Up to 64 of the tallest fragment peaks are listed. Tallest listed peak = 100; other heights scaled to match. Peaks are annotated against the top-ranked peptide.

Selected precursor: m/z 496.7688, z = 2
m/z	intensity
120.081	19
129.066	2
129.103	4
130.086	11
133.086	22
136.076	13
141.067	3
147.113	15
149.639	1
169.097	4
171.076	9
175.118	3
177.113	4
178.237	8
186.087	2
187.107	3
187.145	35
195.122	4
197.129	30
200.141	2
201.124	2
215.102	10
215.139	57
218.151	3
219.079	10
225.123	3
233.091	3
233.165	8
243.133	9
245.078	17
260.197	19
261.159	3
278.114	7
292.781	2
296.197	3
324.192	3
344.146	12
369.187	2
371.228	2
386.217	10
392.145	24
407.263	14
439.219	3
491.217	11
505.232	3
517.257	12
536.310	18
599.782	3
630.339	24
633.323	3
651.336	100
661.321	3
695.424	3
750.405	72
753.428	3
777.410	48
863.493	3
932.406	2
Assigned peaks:
120.08 → F immonium
129.10 → y1-18
130.09 → y1-17
147.11 → y1
187.11 → internal VD-28
215.10 → internal VD
215.14 → a2
225.12 → b2-18
233.17 → internal FI-28
243.13 → b2
245.08 → internal DE
260.20 → y2
261.16 → internal FI
324.19 → b3-18
344.15 → internal VDE
392.15 → internal DEF
407.26 → y3
439.22 → b4-18
491.22 → internal VDEF
505.23 → internal DEFI
536.31 → y4
633.32 → y5-18
651.34 → y5
750.41 → y6
863.49 → y7
Interpretation: ELVDEFIK (99%)
PTMs: none | Monoisotopic mass: 991.5226 Da | Precursor error: +0.4 ppm | Cleavages seen: 7 of 7 | Residues the ladder does not order: none

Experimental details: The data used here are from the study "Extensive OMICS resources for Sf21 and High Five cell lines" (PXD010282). Species listed for the study: Spodoptera frugiperda and Trichoplusia ni. Recorded for this sample: strain: High Five; material: cells; extract: tryptic peptides, high pH reversed-phase prefractionated; method: MaxQuant Andromeda peak list, HCD FTMS. Enzyme: trypsin. Fragments with a clear isotope pattern were recalculated as singly charged ions.